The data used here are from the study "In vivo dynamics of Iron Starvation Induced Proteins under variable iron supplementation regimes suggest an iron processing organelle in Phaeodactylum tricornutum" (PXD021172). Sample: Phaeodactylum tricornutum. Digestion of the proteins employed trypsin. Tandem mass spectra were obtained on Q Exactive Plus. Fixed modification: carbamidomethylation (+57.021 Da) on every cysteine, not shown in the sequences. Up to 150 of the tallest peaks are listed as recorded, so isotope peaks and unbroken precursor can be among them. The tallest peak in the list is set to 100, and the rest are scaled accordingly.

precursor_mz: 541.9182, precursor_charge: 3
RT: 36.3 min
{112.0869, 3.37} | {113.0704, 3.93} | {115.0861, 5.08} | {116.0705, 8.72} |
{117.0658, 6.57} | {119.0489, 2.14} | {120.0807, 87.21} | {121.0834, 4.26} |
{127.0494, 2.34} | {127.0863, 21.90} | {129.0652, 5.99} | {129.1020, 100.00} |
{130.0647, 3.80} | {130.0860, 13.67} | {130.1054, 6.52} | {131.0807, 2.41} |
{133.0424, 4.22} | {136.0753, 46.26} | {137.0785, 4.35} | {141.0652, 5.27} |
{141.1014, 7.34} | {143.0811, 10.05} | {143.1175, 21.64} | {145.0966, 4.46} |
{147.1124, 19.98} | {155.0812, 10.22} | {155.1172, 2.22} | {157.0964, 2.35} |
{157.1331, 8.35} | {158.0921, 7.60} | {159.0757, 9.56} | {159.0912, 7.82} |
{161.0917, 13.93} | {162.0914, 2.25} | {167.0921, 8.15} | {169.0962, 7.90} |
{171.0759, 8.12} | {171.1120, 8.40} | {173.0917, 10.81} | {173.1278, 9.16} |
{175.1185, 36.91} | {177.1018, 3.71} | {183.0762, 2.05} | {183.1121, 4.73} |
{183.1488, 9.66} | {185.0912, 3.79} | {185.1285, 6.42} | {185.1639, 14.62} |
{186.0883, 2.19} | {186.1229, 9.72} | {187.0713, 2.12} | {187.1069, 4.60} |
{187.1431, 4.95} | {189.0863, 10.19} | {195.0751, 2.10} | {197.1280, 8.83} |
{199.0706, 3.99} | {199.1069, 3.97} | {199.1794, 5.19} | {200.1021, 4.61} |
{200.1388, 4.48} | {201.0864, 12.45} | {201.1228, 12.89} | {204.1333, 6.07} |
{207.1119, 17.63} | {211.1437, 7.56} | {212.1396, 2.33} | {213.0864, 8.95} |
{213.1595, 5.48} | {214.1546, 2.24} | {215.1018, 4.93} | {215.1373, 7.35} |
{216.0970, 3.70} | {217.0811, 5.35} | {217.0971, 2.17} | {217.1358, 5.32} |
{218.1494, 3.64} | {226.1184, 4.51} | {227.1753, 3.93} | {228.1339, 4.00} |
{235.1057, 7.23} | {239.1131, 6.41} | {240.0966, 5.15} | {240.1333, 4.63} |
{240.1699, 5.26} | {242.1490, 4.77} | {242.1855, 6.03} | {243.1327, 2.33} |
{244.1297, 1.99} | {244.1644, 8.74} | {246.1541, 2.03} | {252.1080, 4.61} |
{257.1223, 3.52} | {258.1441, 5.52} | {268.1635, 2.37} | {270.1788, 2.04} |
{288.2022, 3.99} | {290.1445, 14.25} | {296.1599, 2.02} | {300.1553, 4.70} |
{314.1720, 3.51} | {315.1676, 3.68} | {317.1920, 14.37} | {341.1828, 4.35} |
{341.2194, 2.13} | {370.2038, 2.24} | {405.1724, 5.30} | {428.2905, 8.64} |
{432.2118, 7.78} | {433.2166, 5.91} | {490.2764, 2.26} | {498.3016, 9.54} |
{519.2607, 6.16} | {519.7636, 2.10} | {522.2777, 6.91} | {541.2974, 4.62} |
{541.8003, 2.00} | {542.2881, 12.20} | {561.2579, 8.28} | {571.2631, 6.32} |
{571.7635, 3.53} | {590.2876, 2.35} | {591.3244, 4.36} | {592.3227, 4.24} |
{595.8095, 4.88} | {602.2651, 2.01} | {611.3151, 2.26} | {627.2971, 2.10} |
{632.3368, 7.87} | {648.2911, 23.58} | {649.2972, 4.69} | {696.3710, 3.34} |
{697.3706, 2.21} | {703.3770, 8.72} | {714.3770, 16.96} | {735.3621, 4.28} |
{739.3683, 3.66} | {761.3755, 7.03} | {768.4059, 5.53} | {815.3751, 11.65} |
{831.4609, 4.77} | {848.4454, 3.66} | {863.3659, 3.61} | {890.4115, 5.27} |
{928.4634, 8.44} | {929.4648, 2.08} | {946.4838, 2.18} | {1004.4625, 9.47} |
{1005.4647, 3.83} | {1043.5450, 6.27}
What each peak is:
| m/z | ion |
|---|---|
| 175.1185 | y1 +R |
| 246.1541 | y2 +A |
| 317.1920 | y3 +A |
| 561.2579 | y5 +ED |
| 648.2911 | y6 +S |
| 761.3755 | y7 +L |
| 890.4115 | y8 +E |
| 1004.4625 | y9 +N |
| 571.2631 | y10++ +H |
| 189.0863 | b2 +TS |
| 863.3659 | b7 |
| 158.0921 | y1-NH3 |
| 171.0759 | b2-H2O |
| 602.2651 | b5-H2O |
| 161.0917 | a2 |
| 112.0869 | immonium R-NH3 |
| 120.0807 | immonium F |
| 121.0834 | immonium F isotope |
| 571.7635 | y10++ isotope |
| 649.2972 | y6 isotope |
| 1005.4647 | y9 isotope |
Rank 1: TSFFHNELSEDAAR (99%)
Modifications: none
Formula: C70H102N20O25
Calculated mass: 1622.7325 Da
Precursor mass error: +0.2 ppm
Share of listed intensity explained: 23%
Bonds covered: 10 of 13
Organism: Phaeodactylum tricornutum
Precursor neutral mass: 1622.733 Da
Stretches of unproven order: T1-S2, E10-D11